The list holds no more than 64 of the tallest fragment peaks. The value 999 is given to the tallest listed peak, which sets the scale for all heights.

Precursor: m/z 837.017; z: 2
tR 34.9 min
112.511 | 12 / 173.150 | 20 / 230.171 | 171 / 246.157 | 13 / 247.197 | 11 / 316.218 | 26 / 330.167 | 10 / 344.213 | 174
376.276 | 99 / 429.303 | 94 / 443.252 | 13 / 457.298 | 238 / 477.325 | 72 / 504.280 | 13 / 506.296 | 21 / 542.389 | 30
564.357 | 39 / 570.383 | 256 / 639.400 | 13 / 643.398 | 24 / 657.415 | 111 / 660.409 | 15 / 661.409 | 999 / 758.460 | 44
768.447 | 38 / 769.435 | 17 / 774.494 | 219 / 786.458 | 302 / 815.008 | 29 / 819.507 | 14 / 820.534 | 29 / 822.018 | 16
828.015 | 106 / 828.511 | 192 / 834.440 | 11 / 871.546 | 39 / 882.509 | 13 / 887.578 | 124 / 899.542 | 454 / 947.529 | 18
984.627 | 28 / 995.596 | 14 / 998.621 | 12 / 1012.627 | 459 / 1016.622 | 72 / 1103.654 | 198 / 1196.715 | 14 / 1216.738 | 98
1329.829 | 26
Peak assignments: tag ion (230.171), a1 (316.218), internal LSE (330.167), b1 (344.213), y1 (376.276), a2 (429.303), internal LLSE (443.252), b2 (457.298), y2 (477.325), a3 (542.389), y3 (564.357), b3 (570.383), b4-H2O (639.400), y4-H2O (643.398), b4 (657.415), y4 (661.409), a5 (758.460), b5-H2O (768.447), b5-NH3 (769.435), y5 (774.494), b5 (786.458), precursor-H2O++ (828.015), precursor-NH3++ (828.511), a6 (871.546), b6-NH3 (882.509), y6 (887.578), b6 (899.542), a7 (984.627), b7-NH3 (995.596), b7 (1012.627), y7 (1016.622), y8 (1103.654), b9 (1196.715), y9 (1216.738), y10 (1329.829)
Sequence: (tmt)-NLLSELLPSTK(tmt) (confident)
Elemental formula: C70[13C]8H135N15[15N]2O22
Cleavages seen: 10 of 10
From protein: 1,3-beta-glucan synthase (CHLRE_13g574900v5, A0A2K3CZX6)
Protein's organism: Chlamydomonas reinhardtii
Observed mass: 1672.019 Da
Order taken from the database: none

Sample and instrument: The analysed material came from Chlamydomonas reinhardtii. Conditions of this sample: material: extracellular vesicles from culture medium. The enzyme used for digestion was trypsin. Note that the data were acquired on Orbitrap Fusion with HCD fragmentation.